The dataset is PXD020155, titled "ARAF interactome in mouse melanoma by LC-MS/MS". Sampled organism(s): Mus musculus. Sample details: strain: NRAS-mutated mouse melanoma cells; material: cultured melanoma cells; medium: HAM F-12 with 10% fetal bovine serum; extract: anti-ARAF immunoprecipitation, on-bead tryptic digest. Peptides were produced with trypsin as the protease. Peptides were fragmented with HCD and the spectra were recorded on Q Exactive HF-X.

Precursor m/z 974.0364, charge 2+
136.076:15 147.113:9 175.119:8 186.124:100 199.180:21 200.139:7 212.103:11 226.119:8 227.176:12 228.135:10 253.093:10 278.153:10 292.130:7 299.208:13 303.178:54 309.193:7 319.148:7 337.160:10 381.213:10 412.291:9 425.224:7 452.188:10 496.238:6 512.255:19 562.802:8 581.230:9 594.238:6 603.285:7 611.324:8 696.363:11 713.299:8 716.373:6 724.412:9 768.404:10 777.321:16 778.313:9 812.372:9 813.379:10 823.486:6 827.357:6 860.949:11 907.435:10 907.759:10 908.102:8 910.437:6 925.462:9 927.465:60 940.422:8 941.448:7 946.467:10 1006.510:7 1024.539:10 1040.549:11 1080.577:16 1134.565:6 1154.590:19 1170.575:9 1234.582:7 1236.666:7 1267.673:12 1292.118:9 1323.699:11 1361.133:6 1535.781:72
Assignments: 147.11: y_1 +K, 278.15: y_2 +M, 425.22: y_3 +F, 512.26: y_4 +S, 611.32: y_5 +V, 724.41: y_6 +L, 823.49: y_7 +V, 1080.58: y_10 +GAE, 1236.67: y_12 +GV, 1323.70: y_13 +S, 1535.78: y_15 +PD, 860.95: y_17²⁺ +GK, 227.18: b_2 +LL, 412.29: b_4 +GK, 562.80: b_12²⁺, 199.18: a_2, 228.14: VGA internal, 299.21: LGK internal
Leading candidate: LLGKPDSGVGAEVLVSFMK (confident)
Mods: none | Precursor error: +1.8 ppm | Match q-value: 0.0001 | Source protein: Calcineurin-binding protein cabin-1 (Cabin1, G3X8Q1) | Measured neutral mass: 1946.058 Da | Stretches of unproven order: G3-K4, P5-D6, G8-V9, G10-E12